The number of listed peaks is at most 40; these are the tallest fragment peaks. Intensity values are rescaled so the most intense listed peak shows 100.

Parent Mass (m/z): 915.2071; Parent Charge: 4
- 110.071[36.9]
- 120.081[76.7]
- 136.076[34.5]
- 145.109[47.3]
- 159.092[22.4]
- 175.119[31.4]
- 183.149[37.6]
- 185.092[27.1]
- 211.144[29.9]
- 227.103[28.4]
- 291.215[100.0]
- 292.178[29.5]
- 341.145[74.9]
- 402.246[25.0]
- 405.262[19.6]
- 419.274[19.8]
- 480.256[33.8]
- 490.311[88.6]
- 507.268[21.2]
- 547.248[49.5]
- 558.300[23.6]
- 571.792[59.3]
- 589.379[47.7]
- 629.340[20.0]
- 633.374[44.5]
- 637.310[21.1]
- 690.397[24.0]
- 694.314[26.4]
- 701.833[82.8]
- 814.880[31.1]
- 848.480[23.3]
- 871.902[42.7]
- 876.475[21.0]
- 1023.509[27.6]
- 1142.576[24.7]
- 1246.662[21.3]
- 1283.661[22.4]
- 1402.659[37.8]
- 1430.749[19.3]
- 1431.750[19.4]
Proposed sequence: (itraq4)-FILDGWHEMEPENPLFQPSPSMN(deam)NLVAQK(itraq4)
Probability: 0.50
Alternative assignments: (itraq4)-FILDGWHEMEPENPLFQPSPSMNN(deam)LVAQK(itraq4) 0.35; (itraq4)-FILDGWHEMEPENPLFQPSPSMNNLVAQK(itraq4) picked at isotope +1 0.05
From protein: Hydroxyacyl-coenzyme A dehydrogenase, mitochondrial (Hadh, Q61425)
Residues: 272-300
Peaks accounted for for the leading candidate:
110.071: Imm-H
120.081: Imm-F
145.109: cleaved tag
159.092: Imm-W
183.149: int PL-CO
185.092: int PS
211.144: int PL
227.103: int EP
291.215: y1
292.178: b1
341.145: int PEN
402.246: y2-NH3
405.262: b2
419.274: y2
490.311: y3
507.268: b7 2+
571.792: b8 2+
589.379: y4
633.374: b4
637.310: b9 2+
690.397: b5
701.833: b10 2+
814.880: b12 2+
848.480: a6
871.902: b13 2+
876.475: b6
1142.576: b8
1246.662: y10
1402.659: b10
1430.749: y12
1431.750: y12 13C

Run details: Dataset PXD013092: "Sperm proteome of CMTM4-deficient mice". The sample comes from Mus musculus. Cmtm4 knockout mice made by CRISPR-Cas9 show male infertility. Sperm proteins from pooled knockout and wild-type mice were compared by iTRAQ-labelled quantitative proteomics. Recorded for this sample: material: sperm; itraq mix: Cmtm4 knockout and wild type. Proteins were cut into peptides with trypsin. Analysis was carried out on Q Exactive.